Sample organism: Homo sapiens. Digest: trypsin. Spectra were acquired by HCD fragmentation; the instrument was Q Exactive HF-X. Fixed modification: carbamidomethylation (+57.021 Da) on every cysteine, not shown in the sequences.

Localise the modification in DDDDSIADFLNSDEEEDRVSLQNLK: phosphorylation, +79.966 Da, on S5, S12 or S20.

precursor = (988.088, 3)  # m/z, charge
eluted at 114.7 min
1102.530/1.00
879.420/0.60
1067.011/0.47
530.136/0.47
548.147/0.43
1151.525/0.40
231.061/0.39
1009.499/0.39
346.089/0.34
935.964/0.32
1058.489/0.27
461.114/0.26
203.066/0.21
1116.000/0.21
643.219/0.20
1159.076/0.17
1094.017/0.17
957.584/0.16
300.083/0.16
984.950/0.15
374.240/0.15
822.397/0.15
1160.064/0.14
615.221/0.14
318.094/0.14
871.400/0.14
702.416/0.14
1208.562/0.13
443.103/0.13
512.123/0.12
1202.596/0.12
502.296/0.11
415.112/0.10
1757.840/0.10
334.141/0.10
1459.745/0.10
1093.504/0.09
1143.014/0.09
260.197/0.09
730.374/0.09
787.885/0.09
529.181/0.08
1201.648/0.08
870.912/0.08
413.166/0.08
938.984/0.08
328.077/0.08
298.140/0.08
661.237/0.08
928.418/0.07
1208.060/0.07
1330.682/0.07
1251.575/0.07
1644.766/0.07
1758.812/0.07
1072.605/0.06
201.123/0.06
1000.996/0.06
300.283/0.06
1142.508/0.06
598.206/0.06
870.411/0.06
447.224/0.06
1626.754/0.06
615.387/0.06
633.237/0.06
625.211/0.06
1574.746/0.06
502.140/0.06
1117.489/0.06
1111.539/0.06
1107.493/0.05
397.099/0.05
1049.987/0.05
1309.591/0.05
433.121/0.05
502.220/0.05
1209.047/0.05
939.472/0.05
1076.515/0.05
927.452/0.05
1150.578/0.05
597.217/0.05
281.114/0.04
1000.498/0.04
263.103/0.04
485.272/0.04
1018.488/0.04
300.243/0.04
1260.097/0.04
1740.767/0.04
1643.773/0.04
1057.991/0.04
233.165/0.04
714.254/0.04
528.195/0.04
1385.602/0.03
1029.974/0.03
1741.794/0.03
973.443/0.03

b5 at 548.147, y17(2+) at 1058.489 and y19(2+) at 1151.525 will fit S12 but will not fit S5. ion(s): y6 at 702.416, y8 at 957.584 and y12 at 1459.745 | fits: S12 | does not fit: S20. Modified at S12: DDDDSIADFLNS(ph)DEEEDRVSLQNLK.

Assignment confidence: 99%
Fragment matches: [(260.197, "y2"), (374.240, "y3"), (502.296, "y4"), (615.387, "y5"), (702.416, "y6"), (957.584, "y8"), (1072.605, "y9"), (1201.648, "y10"), (1330.682, "y11"), (1459.745, "y12"), (730.374, "y12(2+)"), (1574.746, "y13"), (787.885, "y13(2+)"), (1741.794, "y14"), (871.400, "y14(2+)"), (928.418, "y15(2+)"), (984.950, "y16(2+)"), (1058.489, "y17(2+)"), (1116.000, "y18(2+)"), (1151.525, "y19(2+)"), (1208.060, "y20(2+)"), (1251.575, "y21(2+)"), (231.061, "b2"), (346.089, "b3"), (461.114, "b4"), (548.147, "b5"), (661.237, "b6"), (485.272, "y4-NH3"), (1643.773, "y14-H3PO4"), (822.397, "y14-H3PO4(2+)"), (1757.840, "y15-H3PO4"), (879.420, "y15-H3PO4(2+)"), (935.964, "y16-H3PO4(2+)"), (1009.499, "y17-H3PO4(2+)"), (1049.987, "y17-NH3(2+)"), (1067.011, "y18-H3PO4(2+)"), (1107.493, "y18-NH3(2+)"), (1102.530, "y19-H3PO4(2+)"), (1142.508, "y19-H2O(2+)"), (1143.014, "y19-NH3(2+)"), (1159.076, "y20-H3PO4(2+)"), (1202.596, "y21-H3PO4(2+)"), (1260.097, "y22-H3PO4(2+)"), (328.077, "b3-H2O"), (443.103, "b4-H2O"), (530.136, "b5-H2O"), (643.219, "b6-H2O"), (714.254, "b7-H2O"), (203.066, "a2"), (318.094, "a3"), (433.121, "a4"), (633.237, "a6"), (201.123, "internal-SI"), (263.103, "internal-DF"), (334.141, "internal-ADF"), (447.224, "internal-IADF"), (1208.562, "y20(2+) isotope"), (1644.766, "y14-H3PO4 isotope")]